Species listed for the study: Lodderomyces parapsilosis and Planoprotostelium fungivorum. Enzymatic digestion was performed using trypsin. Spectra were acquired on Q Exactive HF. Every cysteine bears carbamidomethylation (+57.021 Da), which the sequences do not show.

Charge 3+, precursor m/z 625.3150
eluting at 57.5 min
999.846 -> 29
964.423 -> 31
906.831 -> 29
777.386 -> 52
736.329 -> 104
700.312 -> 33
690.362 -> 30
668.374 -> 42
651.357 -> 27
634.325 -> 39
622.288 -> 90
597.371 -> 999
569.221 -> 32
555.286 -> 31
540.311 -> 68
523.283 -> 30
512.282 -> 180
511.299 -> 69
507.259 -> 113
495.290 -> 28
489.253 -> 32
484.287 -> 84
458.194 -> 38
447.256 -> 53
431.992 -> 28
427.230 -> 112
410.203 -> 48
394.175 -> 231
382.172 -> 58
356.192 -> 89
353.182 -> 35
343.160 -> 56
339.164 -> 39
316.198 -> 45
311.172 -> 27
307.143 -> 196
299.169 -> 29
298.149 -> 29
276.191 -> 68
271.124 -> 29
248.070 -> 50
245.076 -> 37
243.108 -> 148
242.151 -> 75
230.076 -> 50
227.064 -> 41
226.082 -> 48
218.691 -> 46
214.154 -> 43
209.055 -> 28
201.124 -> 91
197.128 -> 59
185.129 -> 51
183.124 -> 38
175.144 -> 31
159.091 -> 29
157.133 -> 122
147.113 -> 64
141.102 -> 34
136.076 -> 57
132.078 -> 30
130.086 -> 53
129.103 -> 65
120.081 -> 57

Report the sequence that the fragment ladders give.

The precursor ion at m/z 625.3150 carries charge 3+, so its neutral mass is 1872.923 Da.

y ions read from the C-terminal end; the starting point is water plus a proton (19.018):
y1 147.113: +128.095 = K
y2 307.143: +160.030 = C(+57.02)
y3 394.175: +87.032 = S
y4 507.259: +113.084 = L/I
y5 622.288: +115.029 = D
y6 736.329: +114.041 = N
Final y -> MH+: 1137.60 = a gap of unknown composition

b series, N-terminal residue first, counted from a proton (1.007):
b2 185.129: +184.122 = perhaps A + L/I (order unknown)
b3 299.169: +114.040 = N
b4 427.230: +128.061 = Q
b5 540.311: +113.081 = L/I
b6 668.374: +128.063 = Q

From b 668.374, y 736.329 and the neutral mass: 470.23 = a gap of unknown composition

What the steps support is [184.122 Da]NQLQ[470.23 Da]NDLSCK; they leave the rest open. I and L are not distinguished.

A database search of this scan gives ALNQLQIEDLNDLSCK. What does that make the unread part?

184.122 Da is AL, whose residues add up to 184.121.
470.23 Da is IEDL, whose residues add up to 470.238.
Total: 1872.925 Da calculated, 1872.923 Da from the precursor.

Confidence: near certain
Fragment ions: y1-H2O = 129.103, y1-NH3 = 130.086, y1 = 147.113, a2 = 157.133, b2 = 185.129, b3 = 299.169, y2 = 307.143, internal DLN = 343.160, internal LNQ = 356.192, y3 = 394.175, b4-NH3 = 410.203, b4 = 427.230, y4-H2O = 489.253, y4 = 507.259, b5-NH3 = 523.283, b5 = 540.311, y5 = 622.288, b6 = 668.374, y6 = 736.329